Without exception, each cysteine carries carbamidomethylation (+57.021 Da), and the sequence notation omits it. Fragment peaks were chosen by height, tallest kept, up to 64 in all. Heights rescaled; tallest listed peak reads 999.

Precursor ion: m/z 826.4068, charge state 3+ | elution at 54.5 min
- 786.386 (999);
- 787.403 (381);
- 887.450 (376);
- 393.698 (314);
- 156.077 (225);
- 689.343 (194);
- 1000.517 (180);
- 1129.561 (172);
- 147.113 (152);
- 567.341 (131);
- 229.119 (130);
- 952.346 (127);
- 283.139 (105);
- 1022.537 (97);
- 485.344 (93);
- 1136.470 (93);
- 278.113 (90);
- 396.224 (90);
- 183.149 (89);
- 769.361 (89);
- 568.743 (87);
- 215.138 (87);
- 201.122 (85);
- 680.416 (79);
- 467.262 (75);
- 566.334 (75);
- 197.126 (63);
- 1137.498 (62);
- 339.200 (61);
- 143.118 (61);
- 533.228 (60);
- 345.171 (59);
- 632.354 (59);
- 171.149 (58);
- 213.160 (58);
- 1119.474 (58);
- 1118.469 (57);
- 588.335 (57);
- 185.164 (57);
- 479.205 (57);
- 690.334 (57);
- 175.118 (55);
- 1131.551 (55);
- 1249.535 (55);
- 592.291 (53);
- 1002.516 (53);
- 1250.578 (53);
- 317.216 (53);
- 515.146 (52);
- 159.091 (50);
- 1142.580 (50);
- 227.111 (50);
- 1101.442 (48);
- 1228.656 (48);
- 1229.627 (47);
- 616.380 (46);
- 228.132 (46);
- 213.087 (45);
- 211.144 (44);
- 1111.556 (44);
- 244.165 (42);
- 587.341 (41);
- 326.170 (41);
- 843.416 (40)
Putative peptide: YNSATEGNDIALVEITPPISCGR 0.99
Theoretical neutral mass: 2476.1904 Da
Share of listed intensity explained: 56%
Protein match: Acrosin (ACR, P10323)
Organism: Homo sapiens
Stretches of unproven order: Y1-N2, S3-D9, I10-A11, S20-G22
Peak assignments: 786.39 = y7 | 887.45 = y8 | 393.70 = y7²⁺ | 689.34 = y6 | 1000.52 = y9 | 1129.56 = y10 | 229.12 = DI internal | 952.35 = b9 | 1136.47 = b11 | 278.11 = b2 | 183.15 = PI-CO internal | 769.36 = y7-NH3 | 215.14 = IT internal | 201.12 = IS internal | 197.13 = IT-H2O internal | 345.17 = y6²⁺ | 213.16 = LV internal | 1119.47 = b11-NH3 | 1118.47 = b11-H2O | 185.16 = LV-CO internal | 479.21 = y4 | 175.12 = y1 | 592.29 = y5 | 1228.66 = y11 | 211.14 = PI internal | 1111.56 = y10-H2O

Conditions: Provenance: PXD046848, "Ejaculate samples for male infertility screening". Sample organism: Homo sapiens. Conditions of this sample: material: seminal plasma; clinical group: healthy normozoospermic fertile. Digestion: trypsin. Acquisition instrument: Q Exactive HF.